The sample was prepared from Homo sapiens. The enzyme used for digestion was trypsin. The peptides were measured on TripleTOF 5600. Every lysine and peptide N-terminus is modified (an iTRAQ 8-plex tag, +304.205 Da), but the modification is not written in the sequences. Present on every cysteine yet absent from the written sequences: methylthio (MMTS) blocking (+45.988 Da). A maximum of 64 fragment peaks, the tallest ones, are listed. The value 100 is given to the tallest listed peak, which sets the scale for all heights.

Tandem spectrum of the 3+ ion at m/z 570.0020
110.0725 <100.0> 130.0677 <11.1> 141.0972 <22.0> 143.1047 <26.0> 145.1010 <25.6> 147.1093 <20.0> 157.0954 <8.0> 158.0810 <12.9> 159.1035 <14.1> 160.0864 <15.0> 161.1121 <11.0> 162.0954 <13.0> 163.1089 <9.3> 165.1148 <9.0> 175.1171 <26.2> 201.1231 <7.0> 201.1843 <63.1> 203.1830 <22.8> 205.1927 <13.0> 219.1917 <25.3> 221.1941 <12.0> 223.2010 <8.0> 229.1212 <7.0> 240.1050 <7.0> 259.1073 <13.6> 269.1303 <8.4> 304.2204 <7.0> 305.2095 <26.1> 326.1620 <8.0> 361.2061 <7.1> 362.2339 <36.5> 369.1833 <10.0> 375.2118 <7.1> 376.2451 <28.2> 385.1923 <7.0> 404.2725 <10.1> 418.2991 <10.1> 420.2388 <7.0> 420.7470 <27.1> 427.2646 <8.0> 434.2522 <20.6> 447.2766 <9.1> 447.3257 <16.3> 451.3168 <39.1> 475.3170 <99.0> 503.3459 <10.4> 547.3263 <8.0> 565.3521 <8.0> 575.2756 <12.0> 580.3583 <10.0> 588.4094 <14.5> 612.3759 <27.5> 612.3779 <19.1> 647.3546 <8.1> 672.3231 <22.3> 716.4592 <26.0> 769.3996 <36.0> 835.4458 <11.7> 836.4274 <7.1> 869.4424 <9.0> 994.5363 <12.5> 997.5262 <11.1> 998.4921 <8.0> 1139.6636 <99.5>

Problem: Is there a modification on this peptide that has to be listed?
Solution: None to report.

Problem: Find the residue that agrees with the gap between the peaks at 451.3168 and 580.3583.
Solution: Gap of 129.0415 observed, consistent with residue mass 129.0426 for glutamate (E).

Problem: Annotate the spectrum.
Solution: 451.3168 is y1+ +K, 580.3583 is y2+ +E, 376.2451 is b1+ +A, 475.3170 is b2+ +V, 716.4592 is b4+ +IQ, 427.2646 is b5++ +H, 447.3257 is a2+, 110.0725 is imm H, 305.2095 is tag ion

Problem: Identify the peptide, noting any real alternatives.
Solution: {"AVIQHFQEK": "99%"}

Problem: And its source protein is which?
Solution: Amyloid-beta precursor protein (APP, P05067), residues 430 to 438.